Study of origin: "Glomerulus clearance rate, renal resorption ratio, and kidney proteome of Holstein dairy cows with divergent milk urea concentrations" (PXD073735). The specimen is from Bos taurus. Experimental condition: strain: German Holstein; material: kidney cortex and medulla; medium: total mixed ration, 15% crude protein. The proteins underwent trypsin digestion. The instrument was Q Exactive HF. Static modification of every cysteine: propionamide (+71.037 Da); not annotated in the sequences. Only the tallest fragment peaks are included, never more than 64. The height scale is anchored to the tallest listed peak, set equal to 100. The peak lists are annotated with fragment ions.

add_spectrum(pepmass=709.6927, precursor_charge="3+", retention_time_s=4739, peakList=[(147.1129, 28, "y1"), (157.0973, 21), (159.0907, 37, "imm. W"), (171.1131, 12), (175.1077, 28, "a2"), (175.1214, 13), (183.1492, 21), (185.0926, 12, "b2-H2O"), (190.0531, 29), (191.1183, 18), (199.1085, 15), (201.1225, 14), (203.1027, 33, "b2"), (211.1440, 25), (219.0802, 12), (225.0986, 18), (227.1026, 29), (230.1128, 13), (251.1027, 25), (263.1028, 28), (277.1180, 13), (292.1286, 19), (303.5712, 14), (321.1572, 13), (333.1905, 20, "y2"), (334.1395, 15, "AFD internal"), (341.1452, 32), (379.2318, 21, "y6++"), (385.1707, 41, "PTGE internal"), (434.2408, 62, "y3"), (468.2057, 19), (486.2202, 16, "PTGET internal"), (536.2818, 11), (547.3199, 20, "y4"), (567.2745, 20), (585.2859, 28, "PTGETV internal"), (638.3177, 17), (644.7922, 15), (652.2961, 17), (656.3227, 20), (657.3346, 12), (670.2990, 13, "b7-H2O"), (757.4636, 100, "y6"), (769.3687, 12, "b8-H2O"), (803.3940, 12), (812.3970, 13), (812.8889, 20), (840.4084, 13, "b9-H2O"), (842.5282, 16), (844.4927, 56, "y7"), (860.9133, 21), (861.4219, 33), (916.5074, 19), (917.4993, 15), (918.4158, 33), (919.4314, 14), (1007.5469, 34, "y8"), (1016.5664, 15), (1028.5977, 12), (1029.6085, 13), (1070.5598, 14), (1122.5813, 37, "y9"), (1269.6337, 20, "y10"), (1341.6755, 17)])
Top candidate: TTPTGETVAFDYSPLITWK (0.99)
Calculated mass: 2126.0572 Da; Explained intensity: 45%; Species: Bos taurus; Order not fixed by the main ion series: P3-A9, P14-L15